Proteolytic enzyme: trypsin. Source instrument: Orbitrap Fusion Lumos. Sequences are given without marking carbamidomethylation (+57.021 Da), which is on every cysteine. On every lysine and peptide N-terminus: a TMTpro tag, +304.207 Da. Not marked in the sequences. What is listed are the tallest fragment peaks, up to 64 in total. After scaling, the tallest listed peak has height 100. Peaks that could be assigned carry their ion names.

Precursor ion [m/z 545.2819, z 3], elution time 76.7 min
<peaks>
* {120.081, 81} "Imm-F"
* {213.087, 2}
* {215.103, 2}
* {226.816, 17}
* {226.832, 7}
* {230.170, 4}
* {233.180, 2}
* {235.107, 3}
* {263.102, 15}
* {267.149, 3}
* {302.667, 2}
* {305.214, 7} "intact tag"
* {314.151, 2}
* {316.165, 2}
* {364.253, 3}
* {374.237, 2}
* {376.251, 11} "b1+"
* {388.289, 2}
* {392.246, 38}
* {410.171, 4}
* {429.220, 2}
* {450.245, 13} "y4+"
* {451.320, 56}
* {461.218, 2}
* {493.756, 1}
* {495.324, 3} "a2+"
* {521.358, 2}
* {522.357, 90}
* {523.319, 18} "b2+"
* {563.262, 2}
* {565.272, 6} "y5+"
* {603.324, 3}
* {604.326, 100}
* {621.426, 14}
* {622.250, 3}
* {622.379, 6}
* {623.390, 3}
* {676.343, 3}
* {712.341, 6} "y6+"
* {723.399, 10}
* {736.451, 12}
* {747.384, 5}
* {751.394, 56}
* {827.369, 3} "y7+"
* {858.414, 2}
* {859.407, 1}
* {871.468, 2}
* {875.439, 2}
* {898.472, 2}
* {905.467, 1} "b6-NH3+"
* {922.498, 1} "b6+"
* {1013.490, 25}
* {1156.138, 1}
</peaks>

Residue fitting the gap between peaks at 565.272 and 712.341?
The interval measures 147.069 and matches phenylalanine (F), residue mass 147.068.

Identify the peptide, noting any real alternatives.
AFVNADFDGFAR 99%
Probably co-isolated: SPDFFDVAK [z=3] - y1+ 451.320, y2+ 522.357, b3+ 604.326, y3+ 621.426, y4+ 736.451, b4+ 751.394, b6+ 1013.490